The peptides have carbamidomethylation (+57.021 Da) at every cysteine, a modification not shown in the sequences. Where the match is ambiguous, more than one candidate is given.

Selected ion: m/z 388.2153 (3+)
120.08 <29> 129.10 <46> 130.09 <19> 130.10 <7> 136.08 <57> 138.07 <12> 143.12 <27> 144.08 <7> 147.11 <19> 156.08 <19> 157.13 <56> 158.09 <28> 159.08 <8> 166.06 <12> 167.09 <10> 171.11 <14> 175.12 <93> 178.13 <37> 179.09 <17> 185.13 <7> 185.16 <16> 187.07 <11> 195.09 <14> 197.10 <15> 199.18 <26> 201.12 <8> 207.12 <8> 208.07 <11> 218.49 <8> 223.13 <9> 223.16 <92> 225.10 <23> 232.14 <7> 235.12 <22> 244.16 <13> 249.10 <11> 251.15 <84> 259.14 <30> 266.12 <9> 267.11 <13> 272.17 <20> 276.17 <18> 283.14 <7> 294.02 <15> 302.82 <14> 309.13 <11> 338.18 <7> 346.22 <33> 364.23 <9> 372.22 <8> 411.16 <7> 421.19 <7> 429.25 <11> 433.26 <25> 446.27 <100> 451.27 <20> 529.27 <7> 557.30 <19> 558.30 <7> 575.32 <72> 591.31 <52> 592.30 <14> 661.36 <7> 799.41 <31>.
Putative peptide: HLISHEGLTR (firm, 99%)
Calculated mass: 1161.6255 Da
Error: -1.2 ppm
Intensity explained: 56%
Cleavages seen: 7 of 9
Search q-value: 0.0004
From protein: Formyltetrahydrofolate deformylase (purU, B4EXS6)
Species: Proteus mirabilis
Observed mass: 1161.624 Da
Stretches of unproven order: H1-L2, G7-L8
Peak labels:
143.12  internal GL-CO
158.09  y(1)-NH3
159.08  internal EG-CO
171.11  internal GL
175.12  y(1)
187.07  internal EG
197.10  internal SH-CO
201.12  internal IS
223.16  a(2)
225.10  internal SH
249.10  internal HE-H2O
251.15  b(2)
259.14  y(2)-NH3
267.11  internal HE
276.17  y(2)
338.18  internal ISH
346.22  b(3)-H2O
364.23  b(3)
372.22  y(3)-NH3
411.16  internal SHEG
429.25  y(4)-NH3
433.26  b(4)-H2O
446.27  y(4)
451.27  b(4)
557.30  y(5)-H2O
575.32  y(5)
799.41  y(7)

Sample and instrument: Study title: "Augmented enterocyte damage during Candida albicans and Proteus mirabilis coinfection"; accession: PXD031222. Species listed for the study: Candida albicans and Proteus mirabilis HI4320. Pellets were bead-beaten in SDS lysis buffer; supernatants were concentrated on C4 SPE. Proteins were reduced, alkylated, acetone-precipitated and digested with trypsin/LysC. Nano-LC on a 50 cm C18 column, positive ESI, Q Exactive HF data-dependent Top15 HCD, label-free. Recorded for this sample: strain: HI4320; medium: KBM cell culture medium; treatment: none (unconditioned medium); time: 5 h. Digested with trypsin. Instrument: Q Exactive HF.